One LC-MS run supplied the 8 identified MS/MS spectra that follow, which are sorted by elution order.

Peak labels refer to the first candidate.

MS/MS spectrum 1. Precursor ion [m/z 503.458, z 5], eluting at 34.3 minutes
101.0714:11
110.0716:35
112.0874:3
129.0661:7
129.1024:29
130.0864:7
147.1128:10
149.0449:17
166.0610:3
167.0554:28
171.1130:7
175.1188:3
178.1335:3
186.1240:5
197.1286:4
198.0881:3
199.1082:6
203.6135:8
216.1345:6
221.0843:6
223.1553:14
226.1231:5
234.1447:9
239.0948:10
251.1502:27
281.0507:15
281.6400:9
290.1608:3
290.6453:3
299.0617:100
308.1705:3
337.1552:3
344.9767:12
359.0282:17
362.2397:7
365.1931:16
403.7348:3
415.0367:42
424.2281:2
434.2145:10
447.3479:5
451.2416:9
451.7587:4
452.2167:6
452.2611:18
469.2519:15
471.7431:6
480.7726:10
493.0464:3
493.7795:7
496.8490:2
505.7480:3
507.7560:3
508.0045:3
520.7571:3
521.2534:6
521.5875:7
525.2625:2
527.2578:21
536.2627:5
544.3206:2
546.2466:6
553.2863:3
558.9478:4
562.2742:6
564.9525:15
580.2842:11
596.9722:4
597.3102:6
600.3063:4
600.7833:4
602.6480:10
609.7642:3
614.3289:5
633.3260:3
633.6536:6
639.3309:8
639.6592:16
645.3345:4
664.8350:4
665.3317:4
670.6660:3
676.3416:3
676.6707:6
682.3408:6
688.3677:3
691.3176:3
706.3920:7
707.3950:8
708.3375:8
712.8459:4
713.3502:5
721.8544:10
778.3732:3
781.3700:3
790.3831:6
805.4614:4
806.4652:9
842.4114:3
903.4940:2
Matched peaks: 147.1128 y(1), 234.1447 y(2), 362.2397 y(3), 614.3289 y(5), 471.7431 y(8)^2+, 536.2627 y(9)^2+, 600.7833 y(10)^2+, 664.8350 y(11)^2+, 721.8544 y(12)^2+, 790.3831 y(13)^2+, 527.2578 y(13)^3+, 564.9525 y(14)^3+, 602.6480 y(15)^3+, 645.3345 y(16)^3+, 251.1502 b(2), 308.1705 b(3), 365.1931 b(4), 580.2842 b(6), 290.6453 b(6)^2+, 708.3375 b(7), 129.1024 y(1)-18, 130.0864 y(1)-17, 216.1345 y(2)-18, 712.8459 y(12)-18^2+, 781.3700 y(13)-18^2+, 290.1608 b(3)-18, 434.2145 b(5)-18, 562.2742 b(6)-18, 281.6400 b(6)-18^2+, 691.3176 b(7)-17, 223.1553 a(2), 101.0714 imm Q, 110.0716 imm H, 112.0874 imm R-17, 665.3317 y(11)^2+ 13C, 713.3502 y(12)-18^2+ 13C
ID: HLGGSQQLLHNKQ[Deamidated]EGRDHDKSK
Posterior probability: 0.95
Other possibilities: HLGGSQQLLHN[Deamidated]KQEGRDHDKSK - 0.05
Cleavages seen: 16 of 21
Observed mass: 2512.254 Da

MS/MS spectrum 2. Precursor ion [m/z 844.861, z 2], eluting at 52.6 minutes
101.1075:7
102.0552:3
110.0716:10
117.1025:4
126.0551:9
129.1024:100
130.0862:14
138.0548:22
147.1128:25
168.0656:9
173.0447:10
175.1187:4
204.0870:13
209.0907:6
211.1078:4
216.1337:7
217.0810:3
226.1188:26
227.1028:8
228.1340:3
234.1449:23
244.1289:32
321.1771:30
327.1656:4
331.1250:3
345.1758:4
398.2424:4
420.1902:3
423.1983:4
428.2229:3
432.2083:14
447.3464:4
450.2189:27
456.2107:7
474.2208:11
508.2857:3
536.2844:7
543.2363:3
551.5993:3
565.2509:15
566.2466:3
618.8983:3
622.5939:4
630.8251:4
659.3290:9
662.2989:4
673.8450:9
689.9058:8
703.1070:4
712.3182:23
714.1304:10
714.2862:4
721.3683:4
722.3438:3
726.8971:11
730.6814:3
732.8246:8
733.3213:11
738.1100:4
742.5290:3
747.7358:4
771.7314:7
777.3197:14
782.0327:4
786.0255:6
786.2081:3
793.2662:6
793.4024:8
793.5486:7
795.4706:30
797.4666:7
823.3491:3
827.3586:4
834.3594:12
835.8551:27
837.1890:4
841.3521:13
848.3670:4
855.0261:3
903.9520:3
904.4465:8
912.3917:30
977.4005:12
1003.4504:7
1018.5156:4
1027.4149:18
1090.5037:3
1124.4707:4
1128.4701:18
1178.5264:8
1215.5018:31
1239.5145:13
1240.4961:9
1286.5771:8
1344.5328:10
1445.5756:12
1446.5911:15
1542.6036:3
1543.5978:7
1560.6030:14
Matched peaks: 147.1128 y(1), 234.1449 y(2), 321.1771 y(3), 450.2189 y(4), 565.2509 y(5), 712.3182 y(6), 841.3521 y(7), 912.3917 y(8), 1027.4149 y(9), 1128.4701 y(10), 1215.5018 y(11), 1344.5328 y(12), 1445.5756 y(13), 1560.6030 y(14), 244.1289 b(2), 345.1758 b(3), 474.2208 b(4), 662.2989 b(6), 777.3197 b(7), 848.3670 b(8), 977.4005 b(9), 1124.4707 b(10), 1239.5145 b(11), 1542.6036 b(14), 129.1024 y(1)-18, 130.0862 y(1)-17, 432.2083 y(4)-18, 823.3491 y(7)-18, 714.2862 y(13)-18^2+, 1543.5978 y(14)-17, 226.1188 b(2)-18, 227.1028 b(2)-17, 327.1656 b(3)-18, 456.2107 b(4)-18, 543.2363 b(5)-18, 101.1075 a(1), 216.1337 a(2), 835.8551 p-18^2+, 217.0810 int(DT), 102.0552 imm E, 1446.5911 y(13) 13C
ID: KDTESTDAEFDESSK
Posterior probability: 0.99
Cleavages seen: 14 of 14
Observed mass: 1687.707 Da

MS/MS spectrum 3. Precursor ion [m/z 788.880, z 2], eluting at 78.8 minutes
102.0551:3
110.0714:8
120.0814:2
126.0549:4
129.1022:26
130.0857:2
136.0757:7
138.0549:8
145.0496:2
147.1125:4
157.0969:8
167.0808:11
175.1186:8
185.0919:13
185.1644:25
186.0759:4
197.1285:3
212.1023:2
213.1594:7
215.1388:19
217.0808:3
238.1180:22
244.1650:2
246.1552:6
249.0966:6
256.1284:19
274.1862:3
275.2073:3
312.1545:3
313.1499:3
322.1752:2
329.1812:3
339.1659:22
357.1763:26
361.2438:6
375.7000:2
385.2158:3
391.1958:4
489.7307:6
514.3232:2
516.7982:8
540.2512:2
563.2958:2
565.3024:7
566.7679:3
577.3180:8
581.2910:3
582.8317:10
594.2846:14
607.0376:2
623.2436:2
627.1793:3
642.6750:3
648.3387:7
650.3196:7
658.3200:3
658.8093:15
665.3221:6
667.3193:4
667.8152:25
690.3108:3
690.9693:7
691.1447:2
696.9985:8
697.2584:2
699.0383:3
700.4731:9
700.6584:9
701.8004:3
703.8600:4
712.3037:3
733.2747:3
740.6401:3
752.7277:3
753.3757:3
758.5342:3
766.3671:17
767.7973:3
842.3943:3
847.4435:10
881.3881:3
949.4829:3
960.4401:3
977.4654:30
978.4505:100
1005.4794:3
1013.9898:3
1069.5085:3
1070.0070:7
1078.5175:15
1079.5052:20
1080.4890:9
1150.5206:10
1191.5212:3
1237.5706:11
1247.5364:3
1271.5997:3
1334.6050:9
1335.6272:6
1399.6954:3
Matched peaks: 175.1186 y(1), 594.2846 y(6), 665.3221 y(7), 766.3671 y(8), 881.3881 y(9), 978.4505 y(10), 489.7307 y(10)^2+, 1079.5052 y(11), 540.2512 y(11)^2+, 1150.5206 y(12), 1237.5706 y(13), 1334.6050 y(14), 667.8152 y(14)^2+, 960.4401 y(10)-18, 566.7679 y(12)-18^2+, 658.8093 y(14)-18^2+, 322.1752 b(3)-18, 581.2910 b(6)-18, 102.0551 a(1), 215.1388 a(2), 238.1180 int(PSA-18), 256.1284 int(PSA), 357.1763 int(PSAT)
ID: ELPSATPN[Deamidated]TAGSSSTR
Posterior probability: 0.90
Cleavages seen: 10 of 15
Observed mass: 1575.745 Da

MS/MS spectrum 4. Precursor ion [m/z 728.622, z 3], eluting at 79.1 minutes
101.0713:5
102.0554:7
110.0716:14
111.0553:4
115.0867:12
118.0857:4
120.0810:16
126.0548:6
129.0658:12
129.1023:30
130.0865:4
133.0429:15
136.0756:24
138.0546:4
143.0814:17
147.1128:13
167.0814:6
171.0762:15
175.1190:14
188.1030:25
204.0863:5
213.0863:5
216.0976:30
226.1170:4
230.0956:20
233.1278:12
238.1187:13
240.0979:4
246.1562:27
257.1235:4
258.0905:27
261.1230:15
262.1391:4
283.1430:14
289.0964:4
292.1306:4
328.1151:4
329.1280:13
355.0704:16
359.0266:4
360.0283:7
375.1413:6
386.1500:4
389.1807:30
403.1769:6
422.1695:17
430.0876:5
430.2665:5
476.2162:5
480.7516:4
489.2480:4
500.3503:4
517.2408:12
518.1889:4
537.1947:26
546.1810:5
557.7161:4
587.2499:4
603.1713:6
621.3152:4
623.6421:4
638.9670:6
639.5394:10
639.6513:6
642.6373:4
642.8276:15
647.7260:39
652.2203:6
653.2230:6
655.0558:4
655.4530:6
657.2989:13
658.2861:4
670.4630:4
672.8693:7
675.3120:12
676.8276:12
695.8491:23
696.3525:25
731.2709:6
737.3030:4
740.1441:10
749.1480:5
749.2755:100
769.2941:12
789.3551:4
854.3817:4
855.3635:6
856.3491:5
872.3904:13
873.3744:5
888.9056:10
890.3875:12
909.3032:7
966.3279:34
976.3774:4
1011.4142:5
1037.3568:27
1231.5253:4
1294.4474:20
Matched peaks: 147.1128 y(1), 262.1391 y(2), 422.1695 y(3), 537.1947 y(4), 652.2203 y(5), 749.2755 y(6), 375.1413 y(6)^2+, 909.3032 y(7), 966.3279 y(8), 1037.3568 y(9), 1294.4474 y(11), 647.7260 y(11)^2+, 216.0976 b(2), 476.2162 b(4), 789.3551 b(7), 890.3875 b(8), 129.1023 y(1)-18, 130.0865 y(1)-17, 731.2709 y(6)-18, 587.2499 b(5)-17, 872.3904 b(8)-18, 873.3744 b(8)-17, 188.1030 a(2), 289.0964 int(C[Carbamidomethyl]AG), 328.1151 int(PDD), 329.1280 int(PC[Carbamidomethyl]A), 386.1500 int(PC[Carbamidomethyl]AG), 389.1807 int(PYQ), 517.2408 int(PYQQ), 546.1810 int(PC[Carbamidomethyl]AGC[Carbamidomethyl]), 603.1713 int(PDDC[Carbamidomethyl]D), 675.3120 int(PYQQGT), 101.0713 imm Q, 133.0429 imm C(cam), 136.0756 imm Y
ID: NTPYQQGTPC[Carbamidomethyl]AGC[Carbamidomethyl]PDDC[Carbamidomethyl]DK
Posterior probability: 0.99
Cleavages seen: 13 of 18
Observed mass: 2182.844 Da

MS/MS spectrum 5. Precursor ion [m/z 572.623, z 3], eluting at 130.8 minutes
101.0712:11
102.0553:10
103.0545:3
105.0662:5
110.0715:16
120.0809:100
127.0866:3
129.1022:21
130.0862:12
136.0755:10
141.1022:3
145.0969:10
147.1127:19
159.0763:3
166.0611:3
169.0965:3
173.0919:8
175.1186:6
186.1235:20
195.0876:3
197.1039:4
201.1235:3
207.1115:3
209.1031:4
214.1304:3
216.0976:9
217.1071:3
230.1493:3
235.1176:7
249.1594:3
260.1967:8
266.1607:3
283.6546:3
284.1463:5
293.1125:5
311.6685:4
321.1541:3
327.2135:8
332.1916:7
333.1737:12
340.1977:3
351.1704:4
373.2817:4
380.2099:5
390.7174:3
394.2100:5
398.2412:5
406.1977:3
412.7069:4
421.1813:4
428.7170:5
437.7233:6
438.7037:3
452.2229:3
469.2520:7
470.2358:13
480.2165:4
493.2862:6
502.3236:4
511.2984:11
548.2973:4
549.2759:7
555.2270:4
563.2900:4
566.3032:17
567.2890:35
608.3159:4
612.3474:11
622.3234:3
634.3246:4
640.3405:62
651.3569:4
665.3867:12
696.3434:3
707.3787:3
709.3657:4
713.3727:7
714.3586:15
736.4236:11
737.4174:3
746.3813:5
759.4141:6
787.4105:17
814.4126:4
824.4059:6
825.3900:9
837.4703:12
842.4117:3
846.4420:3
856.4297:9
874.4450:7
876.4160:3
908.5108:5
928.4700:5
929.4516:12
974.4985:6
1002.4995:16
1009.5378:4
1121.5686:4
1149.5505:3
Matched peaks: 147.1127 y(1), 333.1737 y(3), 470.2358 y(4), 567.2890 y(5), 284.1463 y(5)^2+, 714.3586 y(6), 842.4117 y(7), 929.4516 y(8), 214.1304 b(2), 327.2135 b(3), 511.2984 b(5), 640.3405 b(6), 787.4105 b(7), 394.2100 b(7)^2+, 874.4450 b(8), 437.7233 b(8)^2+, 1002.4995 b(9), 1149.5505 b(10), 129.1022 y(1)-18, 130.0862 y(1)-17, 452.2229 y(4)-18, 825.3900 y(7)-17, 197.1039 b(2)-17, 493.2862 b(5)-18, 622.3234 b(6)-18, 311.6685 b(6)-18^2+, 856.4297 b(8)-18, 428.7170 b(8)-18^2+, 612.3474 a(6), 759.4141 a(7), 846.4420 a(8), 974.4985 a(9), 1121.5686 a(10), 195.0876 int(HG), 216.0976 int(SQ), 235.1176 int(PH), 421.1813 int(PHGQ[Deamidated]), 101.0712 imm Q, 102.0553 imm E, 110.0715 imm H, 120.0809 imm F
ID: GRLPSEFSQFPHGQ[Deamidated]K
Posterior probability: 0.98
Cleavages seen: 11 of 14
Observed mass: 1714.847 Da

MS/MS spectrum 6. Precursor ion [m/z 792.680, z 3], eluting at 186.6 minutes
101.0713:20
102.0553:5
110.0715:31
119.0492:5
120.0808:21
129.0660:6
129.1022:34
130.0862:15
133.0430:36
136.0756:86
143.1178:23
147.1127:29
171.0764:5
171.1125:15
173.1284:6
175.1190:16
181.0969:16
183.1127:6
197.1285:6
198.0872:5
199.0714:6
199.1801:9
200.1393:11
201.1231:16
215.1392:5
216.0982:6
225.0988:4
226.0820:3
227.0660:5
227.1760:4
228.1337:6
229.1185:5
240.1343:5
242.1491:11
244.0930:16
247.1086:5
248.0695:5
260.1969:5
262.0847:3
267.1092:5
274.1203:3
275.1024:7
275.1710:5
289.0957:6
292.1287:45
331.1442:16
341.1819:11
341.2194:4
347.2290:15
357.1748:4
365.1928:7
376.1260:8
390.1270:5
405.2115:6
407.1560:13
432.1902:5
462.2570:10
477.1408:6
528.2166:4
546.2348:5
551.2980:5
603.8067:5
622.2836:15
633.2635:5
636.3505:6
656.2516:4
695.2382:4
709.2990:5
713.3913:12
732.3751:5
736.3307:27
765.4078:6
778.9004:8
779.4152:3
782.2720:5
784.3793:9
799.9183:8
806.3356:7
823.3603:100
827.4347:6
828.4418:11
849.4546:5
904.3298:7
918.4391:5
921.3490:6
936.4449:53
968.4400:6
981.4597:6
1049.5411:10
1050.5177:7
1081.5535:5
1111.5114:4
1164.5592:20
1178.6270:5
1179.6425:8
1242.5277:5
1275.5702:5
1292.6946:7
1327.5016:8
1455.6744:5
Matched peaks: 147.1127 y(1), 260.1969 y(2), 347.2290 y(3), 462.2570 y(4), 622.2836 y(5), 736.3307 y(6), 823.3603 y(7), 936.4449 y(8), 1049.5411 y(9), 1164.5592 y(10), 1455.6744 y(12), 171.1125 b(2), 331.1442 b(3), 432.1902 b(4), 546.2348 b(5), 633.2635 b(6), 921.3490 b(8), 1327.5016 b(11), 129.1022 y(1)-18, 130.0862 y(1)-17, 806.3356 y(7)-17, 918.4391 y(8)-18, 528.2166 b(5)-18, 904.3298 b(8)-17, 143.1178 a(2), 173.1284 int(LS-28), 183.1127 int(LS-18), 198.0872 int(TN-18), 199.1801 int(LL-28), 201.1231 int(LS), 216.0982 int(TN), 227.1760 int(LL), 229.1185 int(DL), 244.0930 int(QD), 248.0695 int(SC[Carbamidomethyl]), 262.0847 int(C[Carbamidomethyl]T), 274.1203 int(LC[Carbamidomethyl]), 289.0957 int(C[Carbamidomethyl]Q), 292.1287 int(QY), 357.1748 int(QDL), 376.1260 int(C[Carbamidomethyl]TN), 407.1560 int(YQD), 477.1408 int(SNC[Carbamidomethyl]D), 101.0713 imm Q, 133.0430 imm C(cam), 136.0756 imm Y
ID: GLC[Carbamidomethyl]TNSC[Carbamidomethyl]QYQDLLSNC[Carbamidomethyl]DSLK
Posterior probability: 0.99
Cleavages seen: 16 of 19
Observed mass: 2375.018 Da

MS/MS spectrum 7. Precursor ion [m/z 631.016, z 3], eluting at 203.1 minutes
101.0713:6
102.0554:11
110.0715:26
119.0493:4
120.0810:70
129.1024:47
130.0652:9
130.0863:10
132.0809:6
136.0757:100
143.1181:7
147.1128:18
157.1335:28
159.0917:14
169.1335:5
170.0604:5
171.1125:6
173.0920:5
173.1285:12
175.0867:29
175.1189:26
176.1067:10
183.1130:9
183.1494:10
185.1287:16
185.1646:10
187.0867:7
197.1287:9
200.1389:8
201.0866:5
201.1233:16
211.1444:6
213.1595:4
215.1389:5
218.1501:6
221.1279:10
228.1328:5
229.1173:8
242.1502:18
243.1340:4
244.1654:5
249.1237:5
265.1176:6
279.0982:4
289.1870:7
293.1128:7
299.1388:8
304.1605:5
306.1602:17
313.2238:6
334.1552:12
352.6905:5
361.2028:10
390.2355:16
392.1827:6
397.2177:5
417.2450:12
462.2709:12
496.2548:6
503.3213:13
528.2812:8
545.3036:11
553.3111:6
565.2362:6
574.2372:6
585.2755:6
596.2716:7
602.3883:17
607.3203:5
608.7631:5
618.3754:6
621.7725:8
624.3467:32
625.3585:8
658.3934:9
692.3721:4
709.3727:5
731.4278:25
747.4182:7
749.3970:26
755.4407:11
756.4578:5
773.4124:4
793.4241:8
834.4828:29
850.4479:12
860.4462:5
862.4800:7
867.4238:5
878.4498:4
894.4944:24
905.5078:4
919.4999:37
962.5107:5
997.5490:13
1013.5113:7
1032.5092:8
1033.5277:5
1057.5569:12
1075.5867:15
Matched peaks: 147.1128 y(1), 218.1501 y(2), 289.1870 y(3), 390.2355 y(4), 503.3213 y(5), 602.3883 y(6), 731.4278 y(7), 894.4944 y(8), 1057.5569 y(9), 553.3111 b(6), 624.3467 b(7), 361.2028 b(8)^2+, 834.4828 b(9), 997.5490 b(10), 129.1024 y(1)-18, 130.0863 y(1)-17, 200.1389 y(2)-18, 201.1233 y(2)-17, 183.1130 b(4)-17^2+, 607.3203 b(7)-17, 304.1605 b(7)-17^2+, 352.6905 b(8)-17^2+, 793.4241 b(15)-17^2+, 392.1827 int(YEV), 496.2548 int(PVGGNA), 102.0554 imm E, 136.0757 imm Y
ID: KPVGGNAPLYYEVLTAAK
Posterior probability: 0.99
Cleavages seen: 12 of 17
Observed mass: 1890.026 Da

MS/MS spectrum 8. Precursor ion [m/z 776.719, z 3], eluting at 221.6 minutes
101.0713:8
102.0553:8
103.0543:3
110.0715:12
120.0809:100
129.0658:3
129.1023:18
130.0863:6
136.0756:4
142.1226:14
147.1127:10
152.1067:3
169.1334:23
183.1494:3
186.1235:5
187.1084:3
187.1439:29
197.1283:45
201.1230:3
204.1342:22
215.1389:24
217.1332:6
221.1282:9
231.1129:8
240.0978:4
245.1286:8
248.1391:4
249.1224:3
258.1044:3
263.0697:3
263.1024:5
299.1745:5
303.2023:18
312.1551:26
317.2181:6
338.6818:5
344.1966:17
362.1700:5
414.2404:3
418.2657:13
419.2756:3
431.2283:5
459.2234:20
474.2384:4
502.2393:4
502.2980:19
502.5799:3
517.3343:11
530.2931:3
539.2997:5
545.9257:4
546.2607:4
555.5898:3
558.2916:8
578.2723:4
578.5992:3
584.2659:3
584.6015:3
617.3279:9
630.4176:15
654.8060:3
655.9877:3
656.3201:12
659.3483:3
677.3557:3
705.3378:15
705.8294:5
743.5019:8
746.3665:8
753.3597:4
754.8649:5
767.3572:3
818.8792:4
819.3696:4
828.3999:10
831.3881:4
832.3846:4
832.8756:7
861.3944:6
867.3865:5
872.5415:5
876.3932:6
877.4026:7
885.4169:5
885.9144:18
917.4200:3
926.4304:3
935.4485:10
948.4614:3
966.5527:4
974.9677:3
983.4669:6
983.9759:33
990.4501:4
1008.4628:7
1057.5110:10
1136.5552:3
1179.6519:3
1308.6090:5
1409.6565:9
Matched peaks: 147.1127 y(1), 204.1342 y(2), 303.2023 y(3), 152.1067 y(3)^2+, 502.2980 y(5), 617.3279 y(6), 746.3665 y(7), 861.3944 y(8), 1008.4628 y(9), 1136.5552 y(10), 1308.6090 y(12), 654.8060 y(12)^2+, 1409.6565 y(13), 705.3378 y(13)^2+, 754.8649 y(14)^2+, 828.3999 y(15)^2+, 885.9144 y(16)^2+, 935.4485 y(17)^2+, 983.9759 y(18)^2+, 656.3201 y(18)^3+, 1057.5110 y(19)^2+, 215.1389 b(2), 129.1023 y(1)-18, 130.0863 y(1)-17, 186.1235 y(2)-18, 187.1084 y(2)-17, 414.2404 y(4)-17, 990.4501 y(9)-18, 877.4026 y(16)-17^2+, 926.4304 y(17)-18^2+, 974.9677 y(18)-18^2+, 197.1283 b(2)-18, 344.1966 b(3)-18, 187.1439 a(2), 201.1230 int(VT), 217.1332 int(FP-28), 221.1282 int(TF-28), 231.1129 int(TF-18), 245.1286 int(FP), 249.1224 int(TF), 263.1024 int(DF), 312.1551 int(PVD), 362.1700 int(VDF), 459.2234 int(FPVD), 558.2916 int(PVDFV), 101.0713 imm Q, 102.0553 imm E, 120.0809 imm F
ID: ITFPVDFVTGDKFDEN[Deamidated]AQVGK
Posterior probability: 0.98
Cleavages seen: 17 of 20
Observed mass: 2327.135 Da

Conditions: Species of origin: Homo sapiens. Proteins were proteolysed with trypsin. Fragmentation was done with HCD.